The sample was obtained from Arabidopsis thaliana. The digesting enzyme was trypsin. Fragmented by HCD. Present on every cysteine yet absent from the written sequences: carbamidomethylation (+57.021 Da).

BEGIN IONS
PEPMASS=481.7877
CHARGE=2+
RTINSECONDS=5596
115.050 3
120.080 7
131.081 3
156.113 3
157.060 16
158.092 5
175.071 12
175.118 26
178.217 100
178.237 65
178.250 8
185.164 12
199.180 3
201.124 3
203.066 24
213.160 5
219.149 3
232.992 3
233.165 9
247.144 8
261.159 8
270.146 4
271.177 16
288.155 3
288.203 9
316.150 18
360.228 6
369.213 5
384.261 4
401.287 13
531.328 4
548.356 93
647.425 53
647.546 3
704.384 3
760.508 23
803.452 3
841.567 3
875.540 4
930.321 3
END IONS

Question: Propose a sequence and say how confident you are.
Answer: SDLVFIIR
Confidence: near certain, 99%

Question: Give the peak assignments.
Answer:
120.080 imm F
158.092 y1-17
175.071 a2
175.118 y1
185.164 internal LV-28
203.066 b2
213.160 internal LV
219.149 internal VF-28
233.165 internal FI-28
247.144 internal VF
261.159 internal FI
271.177 y2-17
288.155 a3
288.203 y2
316.150 b3
360.228 internal LVF
384.261 y3-17
401.287 y3
531.328 y4-17
548.356 y4
647.425 y5
760.508 y6
875.540 y7

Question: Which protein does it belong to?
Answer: Large ribosomal subunit protein uL30z (RPL7A, Q9SAI5), residues 85 to 92; it is shared, with other genes numbering 1.

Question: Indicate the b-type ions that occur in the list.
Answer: b2 and b3.

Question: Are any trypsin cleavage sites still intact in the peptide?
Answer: No missed cleavages.